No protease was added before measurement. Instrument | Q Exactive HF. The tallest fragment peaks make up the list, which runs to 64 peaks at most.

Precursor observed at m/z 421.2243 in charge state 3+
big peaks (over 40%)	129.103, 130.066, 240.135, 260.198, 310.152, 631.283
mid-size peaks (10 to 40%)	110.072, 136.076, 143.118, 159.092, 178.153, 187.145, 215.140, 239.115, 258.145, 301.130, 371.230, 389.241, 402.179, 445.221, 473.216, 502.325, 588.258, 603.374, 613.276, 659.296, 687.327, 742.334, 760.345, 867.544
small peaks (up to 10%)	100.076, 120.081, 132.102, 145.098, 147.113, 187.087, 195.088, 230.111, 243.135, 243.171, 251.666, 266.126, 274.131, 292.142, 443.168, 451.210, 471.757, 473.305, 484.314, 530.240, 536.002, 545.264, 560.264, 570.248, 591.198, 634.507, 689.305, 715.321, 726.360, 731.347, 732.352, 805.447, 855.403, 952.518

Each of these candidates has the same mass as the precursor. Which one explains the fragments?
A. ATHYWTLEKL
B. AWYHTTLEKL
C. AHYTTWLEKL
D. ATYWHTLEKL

Answer A: ATHYWTLEKL.

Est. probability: 99%
Peaks accounted for: 132.10 -> y1; 260.20 -> y2; 389.24 -> y3; 502.33 -> y4; 251.67 -> y4^2; 603.37 -> y5; 952.52 -> y7; 310.15 -> b3; 473.22 -> b4; 659.30 -> b5; 760.35 -> b6; 243.17 -> y2-NH3; 371.23 -> y3-H2O; 484.31 -> y4-H2O; 292.14 -> b3-H2O; 742.33 -> b6-H2O; 145.10 -> a2; 445.22 -> a4; 732.35 -> a6; 402.18 -> internal THY; 588.26 -> internal THYW; 110.07 -> imm(H); 136.08 -> imm(Y); 159.09 -> imm(W)